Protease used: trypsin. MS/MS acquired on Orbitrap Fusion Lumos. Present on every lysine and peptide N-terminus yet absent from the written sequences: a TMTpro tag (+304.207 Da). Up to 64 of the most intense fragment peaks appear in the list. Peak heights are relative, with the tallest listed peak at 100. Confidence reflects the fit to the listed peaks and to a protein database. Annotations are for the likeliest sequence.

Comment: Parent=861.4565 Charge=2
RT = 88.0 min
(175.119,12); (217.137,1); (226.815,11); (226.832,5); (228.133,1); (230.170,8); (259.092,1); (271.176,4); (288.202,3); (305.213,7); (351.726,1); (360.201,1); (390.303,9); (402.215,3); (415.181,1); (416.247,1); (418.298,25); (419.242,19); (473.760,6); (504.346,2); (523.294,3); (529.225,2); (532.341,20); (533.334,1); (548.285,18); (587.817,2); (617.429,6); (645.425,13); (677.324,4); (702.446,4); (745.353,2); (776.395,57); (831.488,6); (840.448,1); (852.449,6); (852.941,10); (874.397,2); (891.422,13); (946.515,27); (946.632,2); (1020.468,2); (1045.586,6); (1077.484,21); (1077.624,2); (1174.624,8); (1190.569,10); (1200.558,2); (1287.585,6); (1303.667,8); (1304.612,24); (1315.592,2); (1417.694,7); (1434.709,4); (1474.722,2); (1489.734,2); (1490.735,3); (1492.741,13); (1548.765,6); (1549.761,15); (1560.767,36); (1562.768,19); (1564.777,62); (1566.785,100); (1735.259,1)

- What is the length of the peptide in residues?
  The peptide has 12 residues.

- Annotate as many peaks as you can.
  175.119: y1 +R
288.202: y2 +L
419.242: y3 +M
548.285: y4 +E
677.324: y5 +E
776.395: y6 +V
891.422: y7 +D
1020.468: y8 +E
1077.484: y9 +G
1190.569: y10 +I
1304.612: y11 +N
418.298: b1 +L
532.341: b2 +N
645.425: b3 +I
702.446: b4 +G
831.488: b5 +E
946.515: b6 +D
1045.586: b7 +V
1174.624: b8 +E
1303.667: b9 +E
1434.709: b10 +M
271.176: y2-NH3
402.215: y3-NH3
874.397: y7-NH3
1287.585: y11-NH3
1417.694: b10-NH3
390.303: a1
504.346: a2
617.429: a3
852.449: p-H2O²⁺
852.941: p-NH3²⁺
228.133: int. NI
259.092: int. EE
415.181: int. IGED
305.213: tag ion

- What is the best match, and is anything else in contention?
    LNIGEDVEEMLR (99%)